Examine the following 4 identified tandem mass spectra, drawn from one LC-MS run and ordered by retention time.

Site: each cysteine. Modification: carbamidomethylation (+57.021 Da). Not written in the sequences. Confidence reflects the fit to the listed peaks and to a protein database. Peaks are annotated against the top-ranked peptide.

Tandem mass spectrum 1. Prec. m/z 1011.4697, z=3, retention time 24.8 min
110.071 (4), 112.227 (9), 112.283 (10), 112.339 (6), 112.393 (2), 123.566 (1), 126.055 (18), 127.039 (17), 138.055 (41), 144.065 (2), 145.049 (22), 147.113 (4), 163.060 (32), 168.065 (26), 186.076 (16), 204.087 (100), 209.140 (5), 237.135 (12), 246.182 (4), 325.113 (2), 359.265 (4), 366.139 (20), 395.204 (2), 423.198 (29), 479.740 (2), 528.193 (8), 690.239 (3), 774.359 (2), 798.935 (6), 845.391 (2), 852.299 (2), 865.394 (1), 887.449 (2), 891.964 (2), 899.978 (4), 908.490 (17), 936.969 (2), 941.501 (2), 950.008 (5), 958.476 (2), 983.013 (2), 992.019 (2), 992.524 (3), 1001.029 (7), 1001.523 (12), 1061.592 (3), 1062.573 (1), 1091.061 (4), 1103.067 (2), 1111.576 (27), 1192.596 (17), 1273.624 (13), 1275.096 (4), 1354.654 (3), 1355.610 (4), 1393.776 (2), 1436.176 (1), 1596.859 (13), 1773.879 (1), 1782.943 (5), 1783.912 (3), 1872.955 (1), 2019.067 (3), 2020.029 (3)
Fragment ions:
y1 +K: 147.113
y2 +V: 246.182
y3 +L: 359.265
y13: 1393.776
b2 +HV: 237.135
b4 +GE: 423.198
b8: 845.391
b9 +L: 958.476
b9^2+: 479.740
a2: 209.140
a4: 395.204
ox HexNAc fragment: 138.055
ox HexNAc fragment: 144.065
ox HexNAc-2H2O: 168.065
ox HexNAc-H2O: 186.076
ox HexNAc: 204.087
ox HexHexNAc: 366.139
ox Hex2HexNAc: 528.193
Y0^2+: 908.490
Y2^2+: 1111.576
Y3^2+: 1192.596
Y4^2+: 1273.624
Y5^2+: 1354.654
Y1: 2019.067
imm H: 110.071
Possible peptides:
1. HVGEPPNNLGN[Glycan:HexNAc2Hex5]NTLLVK (0.90)
Calculated monoisotopic mass: 3031.3868 Da
Mass error: +0.2 ppm
Share of listed intensity explained: 62%

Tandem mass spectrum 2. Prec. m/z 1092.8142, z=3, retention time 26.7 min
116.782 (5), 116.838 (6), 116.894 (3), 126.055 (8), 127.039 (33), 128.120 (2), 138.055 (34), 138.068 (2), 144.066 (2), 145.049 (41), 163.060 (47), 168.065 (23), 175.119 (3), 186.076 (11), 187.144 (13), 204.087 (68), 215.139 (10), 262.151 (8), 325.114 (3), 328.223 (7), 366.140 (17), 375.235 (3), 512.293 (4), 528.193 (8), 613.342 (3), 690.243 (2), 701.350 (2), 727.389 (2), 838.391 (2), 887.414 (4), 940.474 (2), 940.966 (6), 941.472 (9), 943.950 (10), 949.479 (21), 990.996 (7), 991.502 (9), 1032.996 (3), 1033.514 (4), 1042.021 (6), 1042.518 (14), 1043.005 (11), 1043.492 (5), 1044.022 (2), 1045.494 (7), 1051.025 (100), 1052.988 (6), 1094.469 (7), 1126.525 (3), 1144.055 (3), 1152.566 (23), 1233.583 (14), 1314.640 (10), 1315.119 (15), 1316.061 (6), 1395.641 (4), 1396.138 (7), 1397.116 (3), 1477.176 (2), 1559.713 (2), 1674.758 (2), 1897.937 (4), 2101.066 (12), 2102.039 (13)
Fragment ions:
y1 +R: 175.119
y2 +S: 262.151
y3 +I: 375.235
y4 +H: 512.293
y5 +T: 613.342
y6 +N: 727.389
b2 +TI: 215.139
b3 +L: 328.223
a2: 187.144
ox HexNAc fragment: 138.055
ox HexNAc fragment: 144.066
ox HexNAc-2H2O: 168.065
ox HexNAc-H2O: 186.076
ox HexNAc: 204.087
ox HexHexNAc: 366.140
ox Hex2HexNAc: 528.193
Y0^2+: 949.479
Y1^2+: 1051.025
Y2^2+: 1152.566
Y3^2+: 1233.583
Y5^2+: 1395.641
Y0: 1897.937
Y5^2+ isotope: 1396.138
Possible peptides:
1. TILVDNNTWNNTHISR with an N-glycan of composition HexNAc2Hex6 (+1378.476 Da) (unlocalised) (0.90)

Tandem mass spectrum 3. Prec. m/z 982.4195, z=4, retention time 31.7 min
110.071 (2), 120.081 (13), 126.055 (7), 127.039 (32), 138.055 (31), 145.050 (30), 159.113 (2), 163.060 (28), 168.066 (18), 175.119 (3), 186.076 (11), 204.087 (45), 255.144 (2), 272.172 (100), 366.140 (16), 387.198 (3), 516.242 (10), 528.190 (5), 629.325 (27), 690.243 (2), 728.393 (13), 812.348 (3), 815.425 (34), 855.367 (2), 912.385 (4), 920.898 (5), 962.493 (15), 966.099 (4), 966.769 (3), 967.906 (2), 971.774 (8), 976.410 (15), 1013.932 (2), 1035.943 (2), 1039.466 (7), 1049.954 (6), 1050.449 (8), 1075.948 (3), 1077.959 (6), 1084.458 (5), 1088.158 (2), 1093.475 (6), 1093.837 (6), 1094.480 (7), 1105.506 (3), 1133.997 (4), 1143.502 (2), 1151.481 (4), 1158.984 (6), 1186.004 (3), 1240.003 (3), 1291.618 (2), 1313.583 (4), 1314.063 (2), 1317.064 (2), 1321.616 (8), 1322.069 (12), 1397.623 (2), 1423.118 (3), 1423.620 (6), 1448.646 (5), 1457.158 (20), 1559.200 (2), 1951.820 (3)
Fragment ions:
y1 +R: 175.119
y2 +P: 272.172
y3 +D: 387.198
y4 +E: 516.242
y5 +I: 629.325
y6 +V: 728.393
y7 +S: 815.425
y8 +F: 962.493
y11 +SNQ: 1291.618
y2-NH3: 255.144
ox HexNAc fragment: 138.055
ox HexNAc-2H2O: 168.066
ox HexNAc-H2O: 186.076
ox HexNAc: 204.087
ox HexHexNAc: 366.140
ox Hex2HexNAc: 528.190
Y1^3+: 971.774
Y2^3+: 1039.466
Y3^3+: 1093.475
Y1^2+: 1457.158
imm H: 110.071
imm F: 120.081
Possible peptides:
1. HNN[Glycan:HexNAc2Hex5]GTQHIWESDSNQFSVIEDPR (0.90)
Calculated monoisotopic mass: 3925.6396 Da
Mass error: +2.4 ppm
Share of listed intensity explained: 60%

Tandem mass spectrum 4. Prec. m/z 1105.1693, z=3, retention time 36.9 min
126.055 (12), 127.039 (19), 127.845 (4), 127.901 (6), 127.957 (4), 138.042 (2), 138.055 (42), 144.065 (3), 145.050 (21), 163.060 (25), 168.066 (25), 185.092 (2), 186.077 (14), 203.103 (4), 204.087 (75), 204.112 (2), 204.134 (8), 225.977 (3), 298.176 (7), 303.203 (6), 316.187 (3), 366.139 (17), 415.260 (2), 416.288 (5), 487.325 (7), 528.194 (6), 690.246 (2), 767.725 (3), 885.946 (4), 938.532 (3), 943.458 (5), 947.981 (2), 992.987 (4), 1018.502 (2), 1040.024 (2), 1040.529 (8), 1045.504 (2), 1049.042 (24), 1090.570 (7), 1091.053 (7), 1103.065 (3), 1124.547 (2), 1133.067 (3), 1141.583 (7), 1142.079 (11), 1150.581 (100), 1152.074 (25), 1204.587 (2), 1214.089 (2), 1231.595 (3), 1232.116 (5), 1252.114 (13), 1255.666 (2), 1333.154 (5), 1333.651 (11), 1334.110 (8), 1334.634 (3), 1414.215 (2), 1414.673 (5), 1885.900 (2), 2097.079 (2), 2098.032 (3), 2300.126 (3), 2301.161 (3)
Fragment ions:
y2 +GK: 204.134
y3 +V: 303.203
y4 +L: 416.288
y5 +A: 487.325
y9: 938.532
y17^2+: 947.981
b2 +TT: 203.103
b3 +L: 316.187
b4 +V: 415.260
b9: 1045.504
b2-H2O: 185.092
b3-H2O: 298.176
ox HexNAc fragment: 138.055
ox HexNAc fragment: 144.065
ox HexNAc-2H2O: 168.066
ox HexNAc-H2O: 186.077
ox HexNAc: 204.087
ox HexHexNAc: 366.139
ox Hex2HexNAc: 528.194
Y0^2+: 1049.042
Y1^2+: 1150.581
Y2^2+: 1252.114
Y3^2+: 1333.154
Y0: 2097.079
Y1: 2300.126
Y3^2+ isotope: 1333.651
Possible peptides:
1. TTLVDNNTWNNSHIALVGK, carrying an N-glycan of composition HexNAc2Hex5 (+1216.423 Da) at an undetermined site (0.90)

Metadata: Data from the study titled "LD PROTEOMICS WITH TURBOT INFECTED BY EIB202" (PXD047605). Sample species: Scophthalmus maximus. Sample details: material: liver lipid droplets; time: 48 hours post-injection; treatment: PBS injection (control). The enzyme used for digestion was trypsin. Acquired on Q Exactive HF with HCD.